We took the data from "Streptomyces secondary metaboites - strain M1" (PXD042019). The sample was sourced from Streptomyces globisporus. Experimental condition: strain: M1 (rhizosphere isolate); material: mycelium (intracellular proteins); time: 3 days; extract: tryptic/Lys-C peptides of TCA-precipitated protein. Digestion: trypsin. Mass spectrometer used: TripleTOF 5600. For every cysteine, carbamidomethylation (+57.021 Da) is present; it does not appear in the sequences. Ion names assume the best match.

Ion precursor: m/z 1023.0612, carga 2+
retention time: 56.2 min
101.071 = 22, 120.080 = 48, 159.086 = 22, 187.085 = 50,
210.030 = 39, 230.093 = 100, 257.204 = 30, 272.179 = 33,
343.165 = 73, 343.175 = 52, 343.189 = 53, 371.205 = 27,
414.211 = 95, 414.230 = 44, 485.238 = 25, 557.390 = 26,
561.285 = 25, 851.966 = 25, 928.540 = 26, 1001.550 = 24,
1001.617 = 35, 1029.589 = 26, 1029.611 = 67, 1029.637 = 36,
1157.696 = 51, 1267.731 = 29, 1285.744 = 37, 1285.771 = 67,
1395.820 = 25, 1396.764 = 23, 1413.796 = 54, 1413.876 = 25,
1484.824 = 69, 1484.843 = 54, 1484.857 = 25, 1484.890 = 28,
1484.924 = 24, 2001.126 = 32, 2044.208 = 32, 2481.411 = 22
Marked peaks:
immonium Q	101.071
immonium F	120.080
b1	230.093
b2	343.175
b3	414.211
b4	561.285
y15++	851.966
y8	928.540
y9	1029.589
y10	1157.696
y11-H2O	1267.731
y11	1285.744
y12-NH3	1396.764
y12	1413.796
y13	1484.843
Ranking:
1. (+43.01)-WLAFAQQKTEEIVVLAR: 85%
Modified residues: carbamylation on the N-terminus | Theoretical neutral mass: 2044.1106 Da | Precursor mass error: -1.3 ppm | Backbone bonds with an ion: 9 of 16 | Protein: 5-methyltetrahydropteroyltriglutamate--homocysteine methyltransferase (metE, A0ABN8VG45) | Protein positions: 357-373 | Protein's organism: Streptomyces globisporus | Residues the ladder does not order: E10-R17